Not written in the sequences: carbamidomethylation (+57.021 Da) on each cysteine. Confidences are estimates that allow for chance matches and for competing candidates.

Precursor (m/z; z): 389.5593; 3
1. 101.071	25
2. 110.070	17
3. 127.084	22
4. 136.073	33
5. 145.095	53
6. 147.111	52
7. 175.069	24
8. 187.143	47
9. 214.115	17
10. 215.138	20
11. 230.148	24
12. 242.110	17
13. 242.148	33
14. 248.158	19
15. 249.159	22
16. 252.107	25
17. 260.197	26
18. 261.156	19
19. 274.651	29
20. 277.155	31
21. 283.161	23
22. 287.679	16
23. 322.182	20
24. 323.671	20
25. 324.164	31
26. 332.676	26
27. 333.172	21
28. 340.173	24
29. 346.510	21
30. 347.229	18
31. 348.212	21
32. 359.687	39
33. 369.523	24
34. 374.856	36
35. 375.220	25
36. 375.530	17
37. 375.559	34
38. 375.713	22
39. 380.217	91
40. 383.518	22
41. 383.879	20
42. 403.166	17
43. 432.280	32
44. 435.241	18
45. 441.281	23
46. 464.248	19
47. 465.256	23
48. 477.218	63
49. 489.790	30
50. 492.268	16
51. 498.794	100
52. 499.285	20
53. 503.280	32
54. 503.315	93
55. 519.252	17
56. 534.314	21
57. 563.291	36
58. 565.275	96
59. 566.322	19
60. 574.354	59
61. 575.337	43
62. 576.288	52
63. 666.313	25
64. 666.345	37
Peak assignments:
y1 +K: 147.11
y2 +T: 248.16
y4 +AL: 432.28
y5 +A: 503.32
y6 +A: 574.35
y6²⁺: 287.68
b3 +GHG: 252.11
b7²⁺: 332.68
y2-H2O: 230.15
b5-NH3: 477.22
b6-NH3: 576.29
b7-H2O²⁺: 323.67
b7-NH3²⁺: 324.16
precursor-NH3³⁺: 383.88
internal-AAA: 214.12
internal-VAA: 242.15
Imm-H: 110.07
Proposed peptide: GHGAK[+43.0058]VAAALTK
Assignment confidence: 75%
Alternative assignments: [+43.0058]-GHGAKVAAALTK (10%)
The site of the modification is ambiguous.
Protein's organism: Bos taurus

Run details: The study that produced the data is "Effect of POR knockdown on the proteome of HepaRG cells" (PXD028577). The sample was obtained from Homo sapiens. Proteins were subjected to digestion with trypsin. Measured on 6550 iFunnel Q-TOF LC/MS.